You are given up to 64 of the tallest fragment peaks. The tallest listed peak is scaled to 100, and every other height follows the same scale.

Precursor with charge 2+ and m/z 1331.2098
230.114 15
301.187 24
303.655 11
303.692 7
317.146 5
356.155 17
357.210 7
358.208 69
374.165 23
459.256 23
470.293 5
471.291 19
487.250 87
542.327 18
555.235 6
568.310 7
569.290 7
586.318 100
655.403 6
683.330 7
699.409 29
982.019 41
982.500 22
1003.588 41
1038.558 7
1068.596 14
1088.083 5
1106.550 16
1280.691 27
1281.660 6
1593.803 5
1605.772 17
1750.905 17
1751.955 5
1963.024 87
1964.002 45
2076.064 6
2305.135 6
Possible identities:
1) [Carbamidomethyl]-TASGIVIPDAAAEKPDQGEVLAIGPGK, 60%
2) none of these, 40%
Fragment ions:
230.114 15 b2
301.187 24 y3
303.655 11 none
303.692 7 none
317.146 5 b3
356.155 17 b4-H2O
357.210 7 int. SGIV
358.208 69 y4
374.165 23 b4
459.256 23 a5
470.293 5 none
471.291 19 y5
487.250 87 b5
542.327 18 y6
555.235 6 none
568.310 7 b6-H2O
569.290 7 none
586.318 100 b6
655.403 6 y7
683.330 7 none
699.409 29 b7
982.019 41 y20²⁺
982.500 22 none
1003.588 41 none
1038.558 7 y21²⁺
1068.596 14 y11
1088.083 5 y22²⁺
1106.550 16 none
1280.691 27 y13
1281.660 6 none
1593.803 5 b16
1605.772 17 none
1750.905 17 y18
1751.955 5 none
1963.024 87 y20
1964.002 45 none
2076.064 6 y21
2305.135 6 none

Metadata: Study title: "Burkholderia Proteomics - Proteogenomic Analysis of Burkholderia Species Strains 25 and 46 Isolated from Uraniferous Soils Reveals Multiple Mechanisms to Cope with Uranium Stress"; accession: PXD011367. The specimen is from Burkholderia sp. H5.7(2011). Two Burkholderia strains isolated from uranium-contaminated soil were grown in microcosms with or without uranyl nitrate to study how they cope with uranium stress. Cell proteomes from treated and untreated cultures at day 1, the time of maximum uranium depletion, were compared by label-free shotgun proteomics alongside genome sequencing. The sample: strain: SRS-46; genome: SAMN08567954; material: cells; treatment: untreated (no uranium); dose: 0 µM uranium; time: 1 day; medium: 4 M medium with 0.04% yeast extract. For digestion, trypsin was used. Data were collected on Q Exactive.